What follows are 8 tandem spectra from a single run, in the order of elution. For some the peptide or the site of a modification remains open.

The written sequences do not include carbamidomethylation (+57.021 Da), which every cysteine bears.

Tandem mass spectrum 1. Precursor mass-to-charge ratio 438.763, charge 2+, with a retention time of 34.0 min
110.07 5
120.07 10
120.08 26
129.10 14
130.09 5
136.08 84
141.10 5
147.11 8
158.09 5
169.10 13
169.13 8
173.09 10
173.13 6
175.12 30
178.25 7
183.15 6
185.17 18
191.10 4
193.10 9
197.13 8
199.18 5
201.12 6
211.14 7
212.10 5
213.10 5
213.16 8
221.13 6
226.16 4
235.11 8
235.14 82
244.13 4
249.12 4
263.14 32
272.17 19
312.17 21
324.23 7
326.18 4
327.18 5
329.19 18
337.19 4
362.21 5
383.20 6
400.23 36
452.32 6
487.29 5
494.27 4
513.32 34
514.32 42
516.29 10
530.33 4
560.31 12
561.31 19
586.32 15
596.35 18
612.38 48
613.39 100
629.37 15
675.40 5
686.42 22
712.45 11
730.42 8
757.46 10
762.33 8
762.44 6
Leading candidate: YVVLAPGR with an M+2 precursor
Confidence: very strong
Peak identities: {"y1 +R": 175.12, "y3 +PG": 329.19, "y4 +A": 400.23, "y5 +L": 513.32, "y6 +V": 612.38, "b2 +YV": 263.14, "b3 +V": 362.21, "y1-NH3": 158.09, "y3-NH3": 312.17, "y4-NH3": 383.20, "a2": 235.14, "int. AP-CO": 141.10, "int. AP": 169.10, "int. VL-CO": 185.17, "int. VL": 213.16, "imm Y": 136.08, "y5 iso1": 514.32, "y6 iso1": 613.39}

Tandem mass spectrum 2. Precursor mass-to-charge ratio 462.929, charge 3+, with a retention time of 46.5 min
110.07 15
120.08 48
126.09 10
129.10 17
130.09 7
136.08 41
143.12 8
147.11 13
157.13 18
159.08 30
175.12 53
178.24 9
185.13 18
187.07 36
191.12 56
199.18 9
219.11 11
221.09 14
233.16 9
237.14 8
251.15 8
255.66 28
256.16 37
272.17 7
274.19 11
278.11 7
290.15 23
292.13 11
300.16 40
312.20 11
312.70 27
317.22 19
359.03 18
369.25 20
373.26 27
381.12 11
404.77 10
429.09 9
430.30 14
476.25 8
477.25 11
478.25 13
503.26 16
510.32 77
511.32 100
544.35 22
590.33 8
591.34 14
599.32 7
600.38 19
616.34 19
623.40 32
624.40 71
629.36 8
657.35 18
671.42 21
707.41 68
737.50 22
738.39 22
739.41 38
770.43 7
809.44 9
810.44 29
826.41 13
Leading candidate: QRPGFAILEAQR with an M+1 precursor
Confidence: weak
Peak identities: {"y1 +R": 175.12, "y4 +EAQ": 503.26, "y5 +L": 616.34, "y11++": 629.36, "b6": 657.35, "b7 +I": 770.43, "y5-NH3": 599.32, "imm F": 120.08}

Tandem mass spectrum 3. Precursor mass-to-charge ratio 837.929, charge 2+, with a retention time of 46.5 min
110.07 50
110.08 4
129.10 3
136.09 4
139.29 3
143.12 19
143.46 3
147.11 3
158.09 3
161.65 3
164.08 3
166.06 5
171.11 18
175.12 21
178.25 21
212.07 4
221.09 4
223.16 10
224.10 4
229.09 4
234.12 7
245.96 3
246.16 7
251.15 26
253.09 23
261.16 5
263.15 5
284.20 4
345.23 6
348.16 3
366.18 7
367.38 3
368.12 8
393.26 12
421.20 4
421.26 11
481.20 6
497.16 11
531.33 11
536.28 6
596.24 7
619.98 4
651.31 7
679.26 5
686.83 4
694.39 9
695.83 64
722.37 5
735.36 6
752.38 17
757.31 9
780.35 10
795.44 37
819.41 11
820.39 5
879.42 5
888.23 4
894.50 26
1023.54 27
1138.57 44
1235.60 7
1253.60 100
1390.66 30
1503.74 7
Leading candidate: AVLHDDEVTYSVVAR with an M+1 precursor
Confidence: very strong
From protein: Octanoyltransferase LipM (lipM, Q2RH52)
Peak identities: {"y1 +R": 175.12, "y2 +A": 246.16, "y3 +V": 345.23, "y5 +SV": 531.33, "y6 +Y": 694.39, "y7 +T": 795.44, "y8 +V": 894.50, "y9 +E": 1023.54, "y10 +D": 1138.57, "y11 +D": 1253.60, "y12 +H": 1390.66, "y12++": 695.83, "y13 +L": 1503.74, "y13++": 752.38, "b2 +AV": 171.11, "b3 +L": 284.20, "b4 +H": 421.26, "b5 +D": 536.28, "b6 +D": 651.31, "b7 +E": 780.35, "b8 +V": 879.42, "y1-NH3": 158.09, "y11-H2O": 1235.60, "y12-H2O++": 686.83, "a2": 143.12, "a4": 393.26, "int. LH-CO": 223.16, "int. LH": 251.15, "int. HD": 253.09, "int. LHD": 366.18, "int. HDD": 368.12, "int. LHDD": 481.20, "int. HDDE": 497.16, "imm H": 110.07}

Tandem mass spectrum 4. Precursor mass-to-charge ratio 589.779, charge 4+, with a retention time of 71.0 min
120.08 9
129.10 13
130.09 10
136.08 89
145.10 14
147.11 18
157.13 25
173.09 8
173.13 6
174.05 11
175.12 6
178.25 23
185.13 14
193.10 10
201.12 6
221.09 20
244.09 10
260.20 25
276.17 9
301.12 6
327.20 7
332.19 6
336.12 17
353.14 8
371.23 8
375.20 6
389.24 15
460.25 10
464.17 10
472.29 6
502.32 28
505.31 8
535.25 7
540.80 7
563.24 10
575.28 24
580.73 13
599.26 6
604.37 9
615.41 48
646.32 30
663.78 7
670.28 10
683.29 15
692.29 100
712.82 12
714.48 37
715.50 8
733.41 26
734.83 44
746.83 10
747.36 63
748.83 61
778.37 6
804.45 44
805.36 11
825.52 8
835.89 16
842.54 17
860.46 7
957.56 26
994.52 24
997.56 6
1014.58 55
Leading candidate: TAGQQTVDTAVSEGLITADQGQK plus a calcium ion in place of two protons (+37.947 Da), site not determined
Confidence: weak
Peak identities: {"y1 +K": 147.11, "y3 +GQ": 332.19, "y4 +Q": 460.25, "y5 +D": 575.28, "y6 +A": 646.32, "y7 +T": 747.36, "y16++": 835.89, "b2 +TA": 173.09, "y1-H2O": 129.10, "y1-NH3": 130.09, "a2": 145.10}

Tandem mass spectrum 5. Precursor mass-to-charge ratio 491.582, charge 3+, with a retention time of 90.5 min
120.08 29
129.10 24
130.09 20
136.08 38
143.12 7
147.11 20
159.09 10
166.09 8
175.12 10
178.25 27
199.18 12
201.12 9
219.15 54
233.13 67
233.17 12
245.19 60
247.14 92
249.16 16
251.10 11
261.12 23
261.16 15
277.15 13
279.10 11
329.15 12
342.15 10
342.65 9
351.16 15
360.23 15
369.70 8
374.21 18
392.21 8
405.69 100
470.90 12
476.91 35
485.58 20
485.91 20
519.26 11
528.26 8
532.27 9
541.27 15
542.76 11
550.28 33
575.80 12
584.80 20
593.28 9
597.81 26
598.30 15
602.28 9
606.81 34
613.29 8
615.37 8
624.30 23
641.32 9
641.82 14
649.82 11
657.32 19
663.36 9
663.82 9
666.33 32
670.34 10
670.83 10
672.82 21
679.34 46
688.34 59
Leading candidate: PYLLGIDIGTSGTK, carrying a calcium ion in place of two protons (+37.947 Da) at an undetermined site
Confidence: strong
From protein: Xylulose kinase (xylB, Q2RGW8)
Peak identities: {"y1 +K": 147.11, "y4 +SGT": 392.21, "y6 +GT": 550.28, "y7 +I": 663.36, "y12++": 606.81, "y13++ +Y": 688.34, "b2 +PY": 261.12, "b3 +L": 374.21, "y1-H2O": 129.10, "y1-NH3": 130.09, "y6-H2O": 532.27, "y11-H2O++": 541.27, "y12-H2O++": 597.81, "y12-NH3++": 598.30, "y13-H2O++": 679.34, "a2": 233.13, "prec-H2O+++": 485.58, "prec-NH3+++": 485.91, "imm Y": 136.08}

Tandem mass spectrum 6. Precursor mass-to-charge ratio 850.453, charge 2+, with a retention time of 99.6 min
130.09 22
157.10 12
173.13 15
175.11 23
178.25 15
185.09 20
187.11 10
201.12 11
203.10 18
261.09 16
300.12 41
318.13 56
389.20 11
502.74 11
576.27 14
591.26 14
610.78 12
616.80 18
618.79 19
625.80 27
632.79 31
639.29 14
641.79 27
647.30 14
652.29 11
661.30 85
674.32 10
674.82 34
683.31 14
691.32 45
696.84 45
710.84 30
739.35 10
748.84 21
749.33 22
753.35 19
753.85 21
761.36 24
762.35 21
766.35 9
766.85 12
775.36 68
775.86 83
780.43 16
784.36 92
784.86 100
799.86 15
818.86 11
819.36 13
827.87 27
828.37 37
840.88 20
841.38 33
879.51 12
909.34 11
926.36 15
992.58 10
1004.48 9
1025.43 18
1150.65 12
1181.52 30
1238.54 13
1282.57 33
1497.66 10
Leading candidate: SLGEYSALVAAGSLSFK
Confidence: weak
Peak identities: {"y8": 780.43, "y9 +V": 879.51, "y10 +L": 992.58, "y12 +SA": 1150.65, "b2 +SL": 201.12, "y1-NH3": 130.09, "a2": 173.13}

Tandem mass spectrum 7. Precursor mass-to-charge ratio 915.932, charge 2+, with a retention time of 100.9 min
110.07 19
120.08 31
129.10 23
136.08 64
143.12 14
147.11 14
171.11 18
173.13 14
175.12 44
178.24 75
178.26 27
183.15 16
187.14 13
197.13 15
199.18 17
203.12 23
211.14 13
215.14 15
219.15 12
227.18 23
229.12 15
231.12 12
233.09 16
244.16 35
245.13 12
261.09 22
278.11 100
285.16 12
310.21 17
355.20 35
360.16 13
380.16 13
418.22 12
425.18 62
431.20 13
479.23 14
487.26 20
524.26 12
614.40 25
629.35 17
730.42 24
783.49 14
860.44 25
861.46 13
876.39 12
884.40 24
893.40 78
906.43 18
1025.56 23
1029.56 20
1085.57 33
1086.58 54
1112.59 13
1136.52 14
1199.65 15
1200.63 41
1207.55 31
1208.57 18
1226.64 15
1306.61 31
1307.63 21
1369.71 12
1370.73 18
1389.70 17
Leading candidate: YNFVVACDMPFIEPK with an M+1 precursor
Confidence: very strong
Peak identities: {"y1 +K": 147.11, "y2 +P": 244.16, "y6": 730.42, "y7 +M": 861.46, "y9 +CD": 1136.52, "y10 +A": 1207.55, "y11 +V": 1306.61, "b2 +YN": 278.11, "b3 +F": 425.18, "b4 +V": 524.26, "y1-H2O": 129.10, "y3-H2O": 355.20, "b2-NH3": 261.09, "prec-H2O++": 906.43, "int. PFIE": 487.26, "imm F": 120.08, "imm Y": 136.08}

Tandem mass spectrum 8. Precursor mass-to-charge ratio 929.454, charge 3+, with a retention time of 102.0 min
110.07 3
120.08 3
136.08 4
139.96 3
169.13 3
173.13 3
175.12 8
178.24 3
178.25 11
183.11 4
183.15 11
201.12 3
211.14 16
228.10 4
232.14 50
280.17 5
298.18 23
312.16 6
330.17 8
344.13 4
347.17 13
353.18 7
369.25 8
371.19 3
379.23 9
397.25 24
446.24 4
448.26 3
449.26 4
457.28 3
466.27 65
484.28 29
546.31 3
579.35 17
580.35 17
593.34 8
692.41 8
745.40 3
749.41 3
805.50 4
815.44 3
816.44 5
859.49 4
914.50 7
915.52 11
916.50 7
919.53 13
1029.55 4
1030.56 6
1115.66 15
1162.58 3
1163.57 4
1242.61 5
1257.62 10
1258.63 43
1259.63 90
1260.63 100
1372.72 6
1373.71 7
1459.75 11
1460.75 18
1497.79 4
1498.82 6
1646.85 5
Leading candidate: ISELVNQAHMGM[Oxidation]DNDPVNLVFSAIR
Confidence: moderate
Runners-up: ISELVNQAHM[Oxidation]GMDNDPVNLVFSAIR (very weak)
Peak identities for the leading candidate: {"y1 +R": 175.12, "y5": 593.34, "y6 +V": 692.41, "y7 +L": 805.50, "y8 +N": 919.53, "y10 +PV": 1115.66, "y13 +DND": 1459.75, "b2 +IS": 201.12, "b3 +E": 330.17, "b2-H2O": 183.11, "b3-H2O": 312.16, "b11-H2O": 1162.58, "b11-NH3": 1163.57, "a2": 173.13, "imm H": 110.07, "imm F": 120.08, "y13 iso1": 1460.75}

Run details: Taxon: Moorella thermoacetica ATCC 39073. The sample: strain: ATCC 39073. Protease for the digest: trypsin. Instrument: Orbitrap Fusion Lumos, HCD.